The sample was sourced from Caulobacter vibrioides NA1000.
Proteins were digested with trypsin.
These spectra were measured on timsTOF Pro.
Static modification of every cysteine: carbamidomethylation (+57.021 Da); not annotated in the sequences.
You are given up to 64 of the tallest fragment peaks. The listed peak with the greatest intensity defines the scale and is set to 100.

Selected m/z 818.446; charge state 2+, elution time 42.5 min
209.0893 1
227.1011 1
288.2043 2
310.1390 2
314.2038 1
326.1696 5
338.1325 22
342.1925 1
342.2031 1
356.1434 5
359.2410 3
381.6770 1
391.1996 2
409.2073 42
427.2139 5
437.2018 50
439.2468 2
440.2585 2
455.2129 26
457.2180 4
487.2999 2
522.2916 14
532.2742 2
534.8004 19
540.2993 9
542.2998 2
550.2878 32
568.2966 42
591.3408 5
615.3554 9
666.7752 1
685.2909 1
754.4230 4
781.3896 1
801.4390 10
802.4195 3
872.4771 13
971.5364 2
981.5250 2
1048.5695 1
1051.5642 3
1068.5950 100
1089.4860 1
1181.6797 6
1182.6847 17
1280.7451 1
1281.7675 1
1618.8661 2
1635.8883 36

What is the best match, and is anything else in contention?
EPEVIPVAWQQALR
Posterior probability: 99%

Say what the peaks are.
y2: 288.2043
y3: 359.2410
y4: 487.2999
y5: 615.3554
y6: 801.4390
y7: 872.4771
y8: 971.5364
y9: 1068.5950
y9++: 534.8004
y10: 1181.6797
y10++: 591.3408
y11: 1280.7451
b2: 227.1011
b3: 356.1434
b4: 455.2129
b5: 568.2966
y9-NH3: 1051.5642
b2-H2O: 209.0893
b3-H2O: 338.1325
b4-H2O: 437.2018
b5-H2O: 550.2878
a5: 540.2993
parent: 1635.8883
internal-PEV: 326.1696
internal-EVI: 342.2031

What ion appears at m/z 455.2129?
The ion at m/z 455.2129 is b4, corresponding to the first 4 residues (EPEV), charge 1+.

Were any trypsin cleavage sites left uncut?
Zero missed sites.

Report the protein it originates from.
Transmembrane protein (PGPGW) (CCNA_03461, A0A0H3CBN4), residues 96 to 109.

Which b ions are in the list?
b2, b3, b4 and b5.